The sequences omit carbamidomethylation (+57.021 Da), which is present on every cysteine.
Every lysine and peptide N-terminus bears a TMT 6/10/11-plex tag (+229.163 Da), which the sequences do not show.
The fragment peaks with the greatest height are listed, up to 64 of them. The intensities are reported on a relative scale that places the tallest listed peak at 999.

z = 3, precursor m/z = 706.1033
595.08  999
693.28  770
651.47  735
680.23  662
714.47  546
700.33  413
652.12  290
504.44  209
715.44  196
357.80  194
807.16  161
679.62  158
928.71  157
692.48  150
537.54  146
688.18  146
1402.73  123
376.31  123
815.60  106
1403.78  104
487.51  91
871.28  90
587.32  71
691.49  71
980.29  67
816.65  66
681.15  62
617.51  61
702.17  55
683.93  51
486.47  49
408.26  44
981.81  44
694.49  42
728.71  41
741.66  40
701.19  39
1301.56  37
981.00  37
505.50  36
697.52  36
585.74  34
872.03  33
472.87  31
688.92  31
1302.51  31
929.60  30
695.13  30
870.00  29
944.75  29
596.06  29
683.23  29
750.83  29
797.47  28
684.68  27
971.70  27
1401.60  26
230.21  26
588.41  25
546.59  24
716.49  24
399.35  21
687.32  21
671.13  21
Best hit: KPIFEDLTPIQK (99%)
Precursor error: -1.5 ppm
Bonds covered: 8 of 11
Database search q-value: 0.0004
Protein's organism: Sparus aurata
Precursor neutral mass: 2115.288 Da
Residues whose order the peaks leave open: K1-F4
What each peak is: y1 376.31, y2 504.44, y3 617.51, y4 714.47, y4++ 357.80, y5 815.60, y5++ 408.26, y6 928.71, b4 944.75, b4++ 472.87, b5++ 537.54, b6++ 595.08, b7++ 651.47, b8 1402.73, b8++ 702.17, b10++ 807.16, b11++ 871.28, y4-NH3 697.52, b8-H2O++ 693.28, parent-H2O+++ 700.33, y2 isotope 505.50, y4 isotope 715.44, y5 isotope 816.65, y6 isotope 929.60, b8 isotope 1403.78

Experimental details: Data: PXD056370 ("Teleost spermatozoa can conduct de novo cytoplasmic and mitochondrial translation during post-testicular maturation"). The sample was prepared from Sparus aurata. Enzymatic digestion was performed using trypsin. MS/MS fragmentation: CID. Expect fragment mass errors of up to 0.5 m/z.